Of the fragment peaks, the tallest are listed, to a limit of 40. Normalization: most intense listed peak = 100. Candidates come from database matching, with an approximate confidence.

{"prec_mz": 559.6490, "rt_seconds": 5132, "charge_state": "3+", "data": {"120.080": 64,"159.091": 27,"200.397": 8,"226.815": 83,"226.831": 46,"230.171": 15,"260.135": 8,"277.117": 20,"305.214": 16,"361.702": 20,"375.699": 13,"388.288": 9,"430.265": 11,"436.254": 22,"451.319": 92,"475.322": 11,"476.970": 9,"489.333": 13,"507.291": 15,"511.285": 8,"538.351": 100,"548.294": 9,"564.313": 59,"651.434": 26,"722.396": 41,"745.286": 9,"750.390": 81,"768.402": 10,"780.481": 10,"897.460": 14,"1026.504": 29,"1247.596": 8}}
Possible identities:
  (tmtpro)-MAGWFELSK(tmtpro) 99%
Formula: C66[13C]14H123N13[15N]4O19S | Monoisotopic mass: 1675.9253 Da | Bonds covered: 8 of 8 | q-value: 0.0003 | Order not fixed by the main ion series: none
Peaks accounted for: [(120.080, "imm F"), (159.091, "imm W"), (277.117, "FE internal"), (305.214, "cleaved tag"), (436.254, "b1"), (451.319, "y1"), (507.291, "b2"), (538.351, "y2"), (564.313, "b3"), (651.434, "y3"), (722.396, "a4"), (750.390, "b4"), (780.481, "y4"), (897.460, "b5"), (1026.504, "b6")]

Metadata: Proteolysis was carried out with trypsin. The instrument used was Orbitrap Fusion Lumos.